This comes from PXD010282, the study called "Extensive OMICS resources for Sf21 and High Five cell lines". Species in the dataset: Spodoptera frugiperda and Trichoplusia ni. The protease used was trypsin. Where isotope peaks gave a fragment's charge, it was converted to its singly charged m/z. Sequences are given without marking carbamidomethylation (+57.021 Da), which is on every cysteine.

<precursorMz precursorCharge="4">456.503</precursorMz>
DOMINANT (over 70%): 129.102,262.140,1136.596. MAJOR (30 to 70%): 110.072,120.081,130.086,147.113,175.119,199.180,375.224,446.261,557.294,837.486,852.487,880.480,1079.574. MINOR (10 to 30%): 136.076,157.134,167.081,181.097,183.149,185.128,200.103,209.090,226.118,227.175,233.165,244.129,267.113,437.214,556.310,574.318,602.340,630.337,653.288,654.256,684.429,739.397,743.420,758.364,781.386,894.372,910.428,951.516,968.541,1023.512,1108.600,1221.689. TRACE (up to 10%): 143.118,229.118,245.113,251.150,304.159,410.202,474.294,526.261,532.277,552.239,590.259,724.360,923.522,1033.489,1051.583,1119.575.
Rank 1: LLEHHIHAQGLQAIDK
Confidence: 99%
Matched intensity: 65% | Backbone bonds with an ion: 12 of 15 | Precursor neutral mass: 1821.983 Da | Residues the ladder does not order: E3-H5
Interpreted peaks:
- 147.11: y1
- 262.14: y2
- 375.22: y3
- 446.26: y4
- 574.32: y5
- 227.18: b2
- 630.34: b5
- 743.42: b6
- 880.48: b7
- 951.52: b8
- 1079.57: b9
- 1136.60: b10
- 129.10: y1-H2O
- 130.09: y1-NH3
- 244.13: y2-H2O
- 245.11: y2-NH3
- 556.31: y5-H2O
- 557.29: y5-NH3
- 532.28: y10-NH3^2
- 1119.58: b10-NH3
- 199.18: a2
- 602.34: a5
- 852.49: a7
- 923.52: a8
- 1051.58: a9
- 1108.60: a10
- 157.13: int AI-CO
- 185.13: int AI
- 200.10: int AQ
- 229.12: int ID
- 251.15: int HI
- 110.07: imm(H)